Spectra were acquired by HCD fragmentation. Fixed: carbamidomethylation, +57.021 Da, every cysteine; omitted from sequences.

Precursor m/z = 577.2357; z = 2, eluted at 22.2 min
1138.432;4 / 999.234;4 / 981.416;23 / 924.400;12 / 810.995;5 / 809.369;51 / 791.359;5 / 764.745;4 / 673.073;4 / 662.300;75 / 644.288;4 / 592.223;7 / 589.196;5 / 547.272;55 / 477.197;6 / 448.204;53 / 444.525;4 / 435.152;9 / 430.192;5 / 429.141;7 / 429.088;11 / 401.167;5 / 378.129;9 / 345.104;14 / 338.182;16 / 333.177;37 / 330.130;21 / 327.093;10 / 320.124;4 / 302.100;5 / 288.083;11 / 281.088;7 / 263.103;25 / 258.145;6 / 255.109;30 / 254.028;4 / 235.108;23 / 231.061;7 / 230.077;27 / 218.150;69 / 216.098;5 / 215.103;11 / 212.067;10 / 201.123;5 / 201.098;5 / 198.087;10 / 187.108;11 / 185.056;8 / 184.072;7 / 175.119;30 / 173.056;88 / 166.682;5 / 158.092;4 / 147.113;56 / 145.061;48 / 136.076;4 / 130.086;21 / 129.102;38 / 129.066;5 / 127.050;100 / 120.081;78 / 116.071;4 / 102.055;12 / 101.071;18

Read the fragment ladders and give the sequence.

The precursor m/z of 577.2357 at charge 2+ translates to a neutral mass of 1152.457 Da.

The y series is read from the C-terminus and starts from water plus a proton (19.018):
y1 147.113: +128.095 = K
y2 218.150: +71.037 = A
y3 333.177: +115.027 = D
y4 448.204: +115.027 = D
y5 547.272: +99.068 = V
y6 662.300: +115.028 = D
y7 809.369: +147.069 = F
y8 924.400: +115.031 = D
y9 981.416: +57.016 = G
From the last y ion to the whole peptide (MH+): 172.05 = a gap that could be D + G

b series, N-terminal residue first, counted from a proton (1.007):
b2 173.056: +172.049 = a gap that could be D + G
b3 230.077: +57.021 = G
b4 345.104: +115.027 = D

From these steps alone: {172.049}GDFDVDDAK.

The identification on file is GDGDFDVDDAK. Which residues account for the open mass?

172.049: GD, 172.048 by calculation
Calculated mass 1152.457 Da; observed 1152.457 Da.

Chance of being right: 99%
What each peak is: 120.081 is imm. F, 129.102 is y1-H2O, 130.086 is y1-NH3, 145.061 is a2, 147.113 is y1, 173.056 is b2, 187.108 is internal-DV-CO, 201.123 is y2-NH3, 212.067 is b3-H2O, 215.103 is internal-DV, 218.150 is y2, 230.077 is b3, 231.061 is internal-DD, 235.108 is internal-DF-CO, 263.103 is internal-DF, 288.083 is internal-DGD, 302.100 is internal-DDA, 320.124 is internal-GDF, 327.093 is b4-H2O, 330.130 is internal-DVD, 333.177 is y3, 345.104 is b4, 378.129 is internal-DFD, 401.167 is internal-VDDA, 430.192 is y4-H2O, 435.152 is internal-DGDF, 448.204 is y4, 477.197 is internal-DFDV, 547.272 is y5, 644.288 is y6-H2O, 662.300 is y6, 791.359 is y7-H2O, 809.369 is y7, 924.400 is y8, 981.416 is y9